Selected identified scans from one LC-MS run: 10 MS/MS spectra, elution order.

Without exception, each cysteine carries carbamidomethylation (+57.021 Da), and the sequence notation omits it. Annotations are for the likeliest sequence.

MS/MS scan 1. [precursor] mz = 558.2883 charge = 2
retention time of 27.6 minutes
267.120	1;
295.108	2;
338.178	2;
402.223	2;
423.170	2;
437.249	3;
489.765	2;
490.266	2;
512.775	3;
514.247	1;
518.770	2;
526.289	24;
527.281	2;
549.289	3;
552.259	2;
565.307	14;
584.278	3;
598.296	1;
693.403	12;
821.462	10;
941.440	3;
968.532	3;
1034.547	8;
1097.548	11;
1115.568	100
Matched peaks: [(338.178, "y2+ +YR"), (437.249, "y3+ +V"), (565.307, "y4+ +Q"), (693.403, "y5+ +K"), (821.462, "y6+ +Q"), (968.532, "y7+ +F"), (295.108, "b2+ +M(ox)F"), (423.170, "b3+ +Q"), (941.440, "b7+"), (267.120, "a2+"), (526.289, "precursor-CH4SO++"), (549.289, "precursor-H2O++"), (1115.568, "precursor+")]
Putative peptide: M(ox)FQKQVYR
Assignment confidence: 99%
Backbone bonds with an ion: 7 of 7
Stretches of unproven order: none

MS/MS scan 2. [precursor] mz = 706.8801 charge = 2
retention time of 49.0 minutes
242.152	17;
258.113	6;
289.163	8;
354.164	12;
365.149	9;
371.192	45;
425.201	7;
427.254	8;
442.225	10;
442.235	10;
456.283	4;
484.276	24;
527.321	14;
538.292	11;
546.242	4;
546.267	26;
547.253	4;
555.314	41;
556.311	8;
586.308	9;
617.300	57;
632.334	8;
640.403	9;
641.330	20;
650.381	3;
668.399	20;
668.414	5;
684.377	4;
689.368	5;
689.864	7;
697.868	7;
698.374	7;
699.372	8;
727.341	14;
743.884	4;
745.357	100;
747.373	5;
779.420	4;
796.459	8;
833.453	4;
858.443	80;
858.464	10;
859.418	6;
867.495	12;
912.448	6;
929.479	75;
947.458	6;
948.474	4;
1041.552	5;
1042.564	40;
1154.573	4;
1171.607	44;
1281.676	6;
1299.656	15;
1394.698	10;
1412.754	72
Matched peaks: [(289.163, "y2+ +NR"), (546.267, "y4+ +EQ"), (617.300, "y5+ +A"), (745.357, "y6+ +Q"), (858.443, "y7+ +I"), (929.479, "y8+ +A"), (1042.564, "y9+ +L"), (1171.607, "y10+ +E"), (586.308, "y10++"), (1299.656, "y11+ +Q"), (242.152, "b2+ +LQ"), (371.192, "b3+ +E"), (484.276, "b4+ +L"), (555.314, "b5+ +A"), (668.399, "b6+ +I"), (796.459, "b7+ +Q"), (867.495, "b8+ +A"), (727.341, "y6-H2O+"), (912.448, "y8-NH3+"), (1154.573, "y10-NH3+"), (641.330, "y11-H2O++"), (354.164, "b3-NH3+"), (538.292, "b5-NH3+"), (650.381, "b6-H2O+"), (456.283, "a4+"), (527.321, "a5+"), (640.403, "a6+"), (697.868, "precursor-H2O++"), (698.374, "precursor-NH3++"), (1412.754, "precursor+"), (427.254, "int(ELAI)")]
Putative peptide: LQELAIQAEQNR
Assignment confidence: 99%
Backbone bonds with an ion: 9 of 11
Stretches of unproven order: E9-Q10, N11-R12

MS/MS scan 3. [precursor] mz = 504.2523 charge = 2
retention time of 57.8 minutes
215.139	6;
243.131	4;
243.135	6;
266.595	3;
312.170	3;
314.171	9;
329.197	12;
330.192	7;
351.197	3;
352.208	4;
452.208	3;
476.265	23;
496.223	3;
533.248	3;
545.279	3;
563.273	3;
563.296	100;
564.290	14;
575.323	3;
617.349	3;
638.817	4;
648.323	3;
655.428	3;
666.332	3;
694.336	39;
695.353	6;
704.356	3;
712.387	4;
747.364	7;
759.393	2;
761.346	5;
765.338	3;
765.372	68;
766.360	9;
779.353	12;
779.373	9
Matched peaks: [(329.197, "y3+ +PGR"), (476.265, "y4+ +F"), (563.296, "y5+ +S"), (694.336, "y6+ +M"), (765.372, "y7+ +A"), (243.135, "b2+ +EL"), (314.171, "b3+ +A"), (312.170, "y3-NH3+"), (545.279, "y5-H2O+"), (747.364, "y7-H2O+"), (215.139, "a2+")]
Putative peptide: ELAMSFPGR
Assignment confidence: 99%
Backbone bonds with an ion: 5 of 8
Stretches of unproven order: E1-L2, P7-R9

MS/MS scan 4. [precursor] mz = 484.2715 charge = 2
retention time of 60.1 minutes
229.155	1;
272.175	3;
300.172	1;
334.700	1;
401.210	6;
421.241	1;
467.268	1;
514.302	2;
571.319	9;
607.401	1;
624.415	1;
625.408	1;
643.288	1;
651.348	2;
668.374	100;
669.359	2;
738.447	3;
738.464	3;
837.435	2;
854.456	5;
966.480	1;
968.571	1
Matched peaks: [(401.210, "y3+ +PER"), (514.302, "y4+ +I"), (571.319, "y5+ +G"), (668.374, "y6+ +P"), (854.456, "y7+ +W"), (300.172, "b2+ +IW"), (651.348, "y6-NH3+"), (837.435, "y7-NH3+"), (272.175, "a2+")]
Putative peptide: IWPGIPER
Assignment confidence: 99%
Backbone bonds with an ion: 5 of 7
Stretches of unproven order: P6-R8

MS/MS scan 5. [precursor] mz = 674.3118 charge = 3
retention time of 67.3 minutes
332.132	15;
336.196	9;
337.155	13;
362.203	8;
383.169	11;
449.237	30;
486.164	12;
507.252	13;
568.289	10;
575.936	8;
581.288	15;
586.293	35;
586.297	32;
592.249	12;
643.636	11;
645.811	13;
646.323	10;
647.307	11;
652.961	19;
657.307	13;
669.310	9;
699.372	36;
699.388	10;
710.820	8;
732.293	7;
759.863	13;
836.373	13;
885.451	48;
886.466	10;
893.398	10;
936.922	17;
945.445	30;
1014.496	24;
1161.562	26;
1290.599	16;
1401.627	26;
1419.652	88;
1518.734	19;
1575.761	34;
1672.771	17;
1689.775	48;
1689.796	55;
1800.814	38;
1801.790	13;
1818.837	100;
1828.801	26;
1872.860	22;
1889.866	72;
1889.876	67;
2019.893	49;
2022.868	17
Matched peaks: [(362.203, "y4+"), (449.237, "y5+ +S"), (586.293, "y6+ +H"), (699.372, "y7+ +L"), (885.451, "y8+ +W"), (1014.496, "y9+ +E"), (1161.562, "y10+ +F"), (581.288, "y10++"), (1290.599, "y11+ +E"), (645.811, "y11++"), (1419.652, "y12+ +E"), (1518.734, "y13+ +V"), (759.863, "y13++"), (1575.761, "y14+ +G"), (1689.796, "y15+ +N"), (1818.837, "y16+ +E"), (1889.866, "y17+ +A"), (945.445, "y17++"), (332.132, "b3+ +MAE"), (568.289, "y6-H2O+"), (1401.627, "y12-H2O+"), (1672.771, "y15-NH3+"), (1800.814, "y16-H2O+"), (1801.790, "y16-NH3+"), (1872.860, "y17-NH3+"), (936.922, "y17-NH3++"), (486.164, "b5-NH3+"), (383.169, "int(HSSA)")]
Putative peptide: MAENGVEEFEWLHSSAGK
Assignment confidence: 99%
Backbone bonds with an ion: 14 of 17
Stretches of unproven order: S15-K18

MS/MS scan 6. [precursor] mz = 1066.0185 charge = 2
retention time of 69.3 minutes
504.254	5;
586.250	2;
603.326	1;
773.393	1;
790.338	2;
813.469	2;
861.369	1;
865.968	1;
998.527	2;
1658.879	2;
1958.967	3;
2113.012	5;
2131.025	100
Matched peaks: [(504.254, "y4+"), (603.326, "y5+ +V"), (813.469, "y7+ +PL"), (998.527, "y9+ +AN"), (773.393, "y15++"), (1658.879, "y16+ +L"), (1958.967, "y19+ +NDA"), (586.250, "b6+"), (790.338, "b8+ +GF"), (861.369, "b9+ +A"), (2131.025, "precursor+")]
Putative peptide: GDNDALGFANSAANPLVHYGK
Assignment confidence: 90%
Backbone bonds with an ion: 9 of 20
Stretches of unproven order: G1-D2, N3-A5, G7-F8, N10-A12, A13-N14, P15-L16, H18-K21

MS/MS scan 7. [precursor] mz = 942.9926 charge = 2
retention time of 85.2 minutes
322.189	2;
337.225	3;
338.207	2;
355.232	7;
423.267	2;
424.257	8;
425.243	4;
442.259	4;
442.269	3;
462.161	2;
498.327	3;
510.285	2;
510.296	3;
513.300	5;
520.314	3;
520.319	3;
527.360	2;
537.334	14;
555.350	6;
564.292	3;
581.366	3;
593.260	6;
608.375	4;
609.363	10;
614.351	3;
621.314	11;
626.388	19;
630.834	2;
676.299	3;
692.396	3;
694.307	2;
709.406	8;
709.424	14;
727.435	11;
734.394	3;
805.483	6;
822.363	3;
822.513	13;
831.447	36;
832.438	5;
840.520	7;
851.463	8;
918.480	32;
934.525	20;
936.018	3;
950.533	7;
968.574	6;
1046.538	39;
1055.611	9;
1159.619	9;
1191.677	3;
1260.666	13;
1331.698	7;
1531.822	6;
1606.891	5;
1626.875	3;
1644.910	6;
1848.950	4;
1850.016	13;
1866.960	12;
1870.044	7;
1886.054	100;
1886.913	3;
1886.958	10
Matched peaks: [(423.267, "y3+ +LYK"), (510.296, "y4+ +S"), (609.363, "y5+ +V"), (851.463, "y7+ +NQ"), (950.533, "y8+ +V"), (1191.677, "y10+ +QL"), (1606.891, "y15+"), (593.260, "b6+"), (694.307, "b7+ +T"), (822.363, "b8+ +Q"), (462.161, "b5-H2O+"), (676.299, "b7-H2O+")]
Putative peptide: YDGGSLTQLVNQVSLYK
Assignment confidence: 90%
Backbone bonds with an ion: 9 of 16
Stretches of unproven order: Y1-D2, G3-L6, N11-Q12, L15-K17
Probably co-isolated: QIISLATIQSPLGNQFR/2 at m/z 943.53, with y2+ 322.189, b3+ 355.232, b4+ 442.269, b5+ 555.350, y4+ 564.292, y5+ 621.314, b6+ 626.388, b7+ 727.435, y6+ 734.394, y7+ 831.447, b8+ 840.520, y8+ 918.480, y9+ 1046.538, b10+ 1055.611, y11+ 1260.666, y14+ 1531.822, y15+ 1644.910

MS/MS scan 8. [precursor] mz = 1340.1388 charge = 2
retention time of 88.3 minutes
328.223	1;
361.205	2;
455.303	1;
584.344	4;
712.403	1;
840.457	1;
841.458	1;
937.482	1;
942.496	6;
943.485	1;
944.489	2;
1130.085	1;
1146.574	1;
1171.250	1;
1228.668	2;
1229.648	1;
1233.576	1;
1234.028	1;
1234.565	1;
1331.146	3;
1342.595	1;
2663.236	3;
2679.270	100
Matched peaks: [(361.205, "y3+ +VDK"), (942.496, "y8+"), (1146.574, "y10+ +GF"), (328.223, "b3+ +TLL"), (584.344, "b6+ +NAA"), (712.403, "b7+ +Q"), (840.457, "b8+ +Q"), (937.482, "b9-NH3+"), (1331.146, "precursor-H2O++"), (2679.270, "precursor+"), (841.458, "b8+ 13C")]
Putative peptide: TLLNAAQQNAFDDMGFPELQNVDK
Assignment confidence: 90%
Backbone bonds with an ion: 7 of 23
Stretches of unproven order: T1-L3, N4-A6, N9-M14, G15-F16, P17-N21, V22-K24

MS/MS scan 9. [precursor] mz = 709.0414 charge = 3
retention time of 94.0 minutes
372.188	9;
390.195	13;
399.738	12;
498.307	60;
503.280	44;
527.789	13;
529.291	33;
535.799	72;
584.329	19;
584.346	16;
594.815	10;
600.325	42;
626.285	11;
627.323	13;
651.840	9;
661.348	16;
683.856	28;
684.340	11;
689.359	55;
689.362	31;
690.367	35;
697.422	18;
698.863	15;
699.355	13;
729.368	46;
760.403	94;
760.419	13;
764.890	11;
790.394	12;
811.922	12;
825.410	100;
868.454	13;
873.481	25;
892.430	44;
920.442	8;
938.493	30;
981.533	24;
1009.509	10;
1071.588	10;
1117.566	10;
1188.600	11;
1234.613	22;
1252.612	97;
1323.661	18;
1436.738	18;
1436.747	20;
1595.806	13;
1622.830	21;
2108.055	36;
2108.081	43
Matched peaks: [(390.195, "y3+ +QDK"), (503.280, "y4+ +L"), (689.362, "y5+ +W"), (760.403, "y6+ +A"), (873.481, "y7+ +L"), (498.307, "b4+"), (825.410, "b7+ +PDD"), (938.493, "b8+ +I"), (1252.612, "b11+ +ANE"), (1436.738, "b13+ +LA"), (1622.830, "b14+ +W"), (811.922, "b14++"), (868.454, "b15++ +L"), (372.188, "y3-H2O+"), (699.355, "y12-H2O++"), (1234.613, "b11-H2O+")]
Putative peptide: RDLLPDDIANELAWLQDK
Assignment confidence: 90%
Backbone bonds with an ion: 8 of 17
Stretches of unproven order: R1-L4, P5-D7, A9-E11, Q16-K18

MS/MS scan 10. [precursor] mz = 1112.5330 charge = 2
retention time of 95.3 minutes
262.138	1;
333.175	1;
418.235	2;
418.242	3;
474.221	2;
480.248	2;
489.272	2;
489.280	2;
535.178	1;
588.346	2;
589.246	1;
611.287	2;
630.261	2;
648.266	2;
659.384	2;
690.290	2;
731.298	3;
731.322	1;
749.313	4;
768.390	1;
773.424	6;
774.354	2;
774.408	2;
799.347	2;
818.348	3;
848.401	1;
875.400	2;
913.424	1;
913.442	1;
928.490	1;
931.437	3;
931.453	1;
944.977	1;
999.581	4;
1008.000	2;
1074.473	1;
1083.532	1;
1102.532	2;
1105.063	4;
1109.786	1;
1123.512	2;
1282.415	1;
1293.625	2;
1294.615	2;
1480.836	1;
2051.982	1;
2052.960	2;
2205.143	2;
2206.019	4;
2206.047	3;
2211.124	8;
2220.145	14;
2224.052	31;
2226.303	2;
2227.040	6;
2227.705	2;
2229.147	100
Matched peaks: [(262.138, "y2+ +DK"), (333.175, "y3+ +A"), (480.248, "y4+ +F"), (611.287, "y5+ +M"), (774.354, "y6+ +Y"), (875.400, "y7+ +T"), (1123.512, "y9+ +TF"), (1293.625, "y11+ +GL"), (2051.982, "y18+"), (474.221, "b5+"), (589.246, "b6+ +D"), (690.290, "b7+ +T"), (818.348, "b8+ +Q"), (931.437, "b9+ +L"), (913.424, "b9-H2O+"), (1083.532, "b11-H2O+"), (2224.052, "precursor+")]
Putative peptide: ATVDSDTQLGLTFTYMFADK
Assignment confidence: 90%
Backbone bonds with an ion: 13 of 19
Stretches of unproven order: A1-T2, V3-S5, G10-L11, T12-F13, D19-K20

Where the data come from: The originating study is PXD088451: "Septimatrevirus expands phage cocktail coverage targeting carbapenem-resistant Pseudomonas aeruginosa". The protein sample was treated with trypsin for digestion. The instrument in this experiment was timsTOF HT.